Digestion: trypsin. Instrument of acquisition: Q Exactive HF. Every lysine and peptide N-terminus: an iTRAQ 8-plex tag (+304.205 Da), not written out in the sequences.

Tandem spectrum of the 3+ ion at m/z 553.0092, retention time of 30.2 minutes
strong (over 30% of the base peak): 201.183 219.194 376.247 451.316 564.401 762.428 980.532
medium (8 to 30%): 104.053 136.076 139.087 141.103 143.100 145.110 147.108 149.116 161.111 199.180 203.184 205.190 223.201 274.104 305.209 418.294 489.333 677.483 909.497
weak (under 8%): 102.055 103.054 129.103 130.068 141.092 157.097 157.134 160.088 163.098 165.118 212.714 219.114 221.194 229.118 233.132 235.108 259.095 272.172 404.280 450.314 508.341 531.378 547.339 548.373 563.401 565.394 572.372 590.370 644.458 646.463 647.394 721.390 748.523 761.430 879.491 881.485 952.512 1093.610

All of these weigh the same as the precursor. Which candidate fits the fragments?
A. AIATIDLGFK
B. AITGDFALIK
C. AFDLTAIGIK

Result: B, AITGDFALIK. Number of matched b and y ions: 3 for A, 12 for B and 4 for C.

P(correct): 99%
Fragment ions: 451.32 = y1+ | 564.40 = y2+ | 677.48 = y3+ | 748.52 = y4+ | 376.25 = b1+ | 489.33 = b2+ | 590.37 = b3+ | 647.39 = b4+ | 762.43 = b5+ | 909.50 = b6+ | 980.53 = b7+ | 1093.61 = b8+ | 572.37 = b3-H2O+ | 547.34 = parent-NH3+++ | 274.10 = internal TGD | 305.21 = tag ion